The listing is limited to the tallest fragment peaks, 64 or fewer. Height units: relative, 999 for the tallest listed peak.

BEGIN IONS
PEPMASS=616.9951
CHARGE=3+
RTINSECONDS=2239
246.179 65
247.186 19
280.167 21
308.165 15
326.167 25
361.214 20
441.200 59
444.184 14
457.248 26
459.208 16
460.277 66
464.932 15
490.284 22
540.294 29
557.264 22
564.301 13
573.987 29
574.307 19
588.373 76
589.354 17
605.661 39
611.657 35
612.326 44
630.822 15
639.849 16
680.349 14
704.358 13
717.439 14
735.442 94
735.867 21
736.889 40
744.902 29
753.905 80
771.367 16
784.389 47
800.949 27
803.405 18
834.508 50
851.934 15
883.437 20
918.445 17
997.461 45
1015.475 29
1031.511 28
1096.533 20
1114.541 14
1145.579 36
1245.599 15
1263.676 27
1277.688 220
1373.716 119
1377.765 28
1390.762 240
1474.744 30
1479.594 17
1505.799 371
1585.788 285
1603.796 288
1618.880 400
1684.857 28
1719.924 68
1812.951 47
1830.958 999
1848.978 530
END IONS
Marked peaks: y2 +VK 246.179; y3 +D 361.214; y4 +V 460.277; y5 +K 588.373; y6 +F 735.442; y7 +V 834.508; y11 1277.688; y12 +L 1390.762; y13 +D 1505.799; y14 +L 1618.880; y15 +T 1719.924; b4 459.208; b9 1015.475; b10 +V 1114.541; b14 1603.796; b15(2+) +V 851.934; y6-H2O 717.439; y14-H2O(2+) 800.949; b3-H2O 326.167; b4-H2O 441.200; b9-H2O 997.461; b10-H2O 1096.533; b14-H2O 1585.788; b15-H2O 1684.857; parent 1848.978; GRDD internal 444.184
Putative peptide: ETLDLGRDDVFKVDVK - confident, 99%
Elemental formula: C81H133N21O28 | Precursor error: +0.3 ppm | Bond coverage: 12 of 15 | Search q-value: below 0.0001 | Neutral mass: 1847.963 Da | Residues the ladder does not order: G6-D9

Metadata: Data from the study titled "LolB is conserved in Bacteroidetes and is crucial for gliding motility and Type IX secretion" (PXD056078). The sample was sourced from Flavobacterium johnsoniae. Digestion of the proteins employed trypsin. Instrument for these spectra: timsTOF Pro.